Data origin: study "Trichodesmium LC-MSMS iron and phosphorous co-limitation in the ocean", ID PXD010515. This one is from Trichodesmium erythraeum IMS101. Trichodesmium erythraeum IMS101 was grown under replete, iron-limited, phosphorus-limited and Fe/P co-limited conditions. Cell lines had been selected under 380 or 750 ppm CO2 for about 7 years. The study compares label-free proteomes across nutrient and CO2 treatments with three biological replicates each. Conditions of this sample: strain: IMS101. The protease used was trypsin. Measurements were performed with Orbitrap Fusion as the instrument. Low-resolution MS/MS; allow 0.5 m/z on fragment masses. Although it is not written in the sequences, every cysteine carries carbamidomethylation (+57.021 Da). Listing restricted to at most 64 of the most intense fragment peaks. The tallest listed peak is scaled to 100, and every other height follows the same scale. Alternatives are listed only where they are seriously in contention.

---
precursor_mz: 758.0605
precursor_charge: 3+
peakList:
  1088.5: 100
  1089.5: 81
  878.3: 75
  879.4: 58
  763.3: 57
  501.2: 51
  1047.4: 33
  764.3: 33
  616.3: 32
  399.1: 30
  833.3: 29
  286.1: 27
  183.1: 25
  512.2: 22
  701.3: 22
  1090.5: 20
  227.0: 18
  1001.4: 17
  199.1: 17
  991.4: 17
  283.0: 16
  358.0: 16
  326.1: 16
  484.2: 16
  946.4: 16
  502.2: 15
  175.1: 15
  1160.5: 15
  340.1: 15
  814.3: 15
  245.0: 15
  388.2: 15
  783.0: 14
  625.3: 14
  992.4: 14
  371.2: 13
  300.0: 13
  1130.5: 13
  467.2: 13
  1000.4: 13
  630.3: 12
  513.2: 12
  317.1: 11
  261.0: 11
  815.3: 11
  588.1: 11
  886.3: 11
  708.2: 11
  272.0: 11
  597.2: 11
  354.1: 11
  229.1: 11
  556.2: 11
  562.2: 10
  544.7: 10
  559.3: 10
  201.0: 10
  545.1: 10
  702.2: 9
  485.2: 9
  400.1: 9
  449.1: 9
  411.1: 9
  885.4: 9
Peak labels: 175.1 is y_1 +R, 317.1 is y_3 +AA, 388.2 is y_4 +A, 501.2 is y_5 +L, 616.3 is y_6 +D, 763.3 is y_7 +F, 878.3 is y_8 +D, 991.4 is y_9 +L, 1088.5 is y_10 +P, 544.7 is y_10++, 286.1 is b_3 +LGD, 399.1 is b_4 +I, 512.2 is b_5 +L, 625.3 is b_6 +L, 885.4 is b_8 +ME, 886.3 is b_16++, 371.2 is a_4 or y_4-NH3, 400.1 is b_4 iso1, 502.2 is y_5 iso1, 764.3 is y_7 iso1, 992.4 is y_9 iso1, 1089.5 is y_10 iso1
Likeliest peptide: LGDILLMENGQPLDFDLAAAR - 99%
Modifications: none
Chemical formula: C100H162N26O32S
Monoisotopic mass: 2271.1569 Da
Matched intensity: 51%
Bonds covered: 14 of 20
Taxon: Trichodesmium erythraeum
Observed mass: 2271.160 Da
Order taken from the database: L1-D3, M7-E8, N9-Q11